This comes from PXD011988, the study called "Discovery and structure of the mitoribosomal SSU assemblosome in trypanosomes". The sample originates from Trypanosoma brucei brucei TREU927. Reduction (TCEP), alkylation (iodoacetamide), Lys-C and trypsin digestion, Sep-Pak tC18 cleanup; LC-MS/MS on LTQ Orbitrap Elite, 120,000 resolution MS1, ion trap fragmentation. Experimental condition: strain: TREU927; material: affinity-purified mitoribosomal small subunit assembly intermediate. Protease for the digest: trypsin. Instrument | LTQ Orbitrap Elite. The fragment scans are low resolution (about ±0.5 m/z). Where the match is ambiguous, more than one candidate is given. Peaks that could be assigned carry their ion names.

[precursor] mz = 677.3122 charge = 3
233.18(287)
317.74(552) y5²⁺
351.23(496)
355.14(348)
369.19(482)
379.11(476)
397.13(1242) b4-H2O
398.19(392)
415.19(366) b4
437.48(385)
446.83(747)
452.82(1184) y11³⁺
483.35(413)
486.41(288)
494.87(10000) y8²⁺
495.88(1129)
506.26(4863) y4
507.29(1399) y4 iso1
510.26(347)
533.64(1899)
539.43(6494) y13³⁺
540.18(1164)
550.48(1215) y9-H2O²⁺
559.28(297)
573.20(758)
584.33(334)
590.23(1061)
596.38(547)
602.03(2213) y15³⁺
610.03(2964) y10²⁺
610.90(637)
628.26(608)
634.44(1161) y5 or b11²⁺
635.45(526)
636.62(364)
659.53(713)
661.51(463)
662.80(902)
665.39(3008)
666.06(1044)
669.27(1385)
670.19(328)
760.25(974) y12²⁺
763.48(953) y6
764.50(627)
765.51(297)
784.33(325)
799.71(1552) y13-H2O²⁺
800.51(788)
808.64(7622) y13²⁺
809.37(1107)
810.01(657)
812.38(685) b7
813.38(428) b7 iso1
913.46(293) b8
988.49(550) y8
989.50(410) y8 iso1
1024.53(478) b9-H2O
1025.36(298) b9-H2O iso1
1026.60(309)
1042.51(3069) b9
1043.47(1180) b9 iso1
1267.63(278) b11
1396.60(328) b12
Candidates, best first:
1. (pyro)-QDSTPYHTEPQEKPAYR: 0.99
Molecular formula: C89H128N24O31
Calculated monoisotopic mass: 2028.9177 Da
Bond coverage: 10 of 16
Protein: Mitochondrial ribosomal protein S18 (Tb10.6k15.3900, Q38AS2)
Protein positions: 33-49
Species: Trypanosoma brucei
Measured neutral mass: 2028.915 Da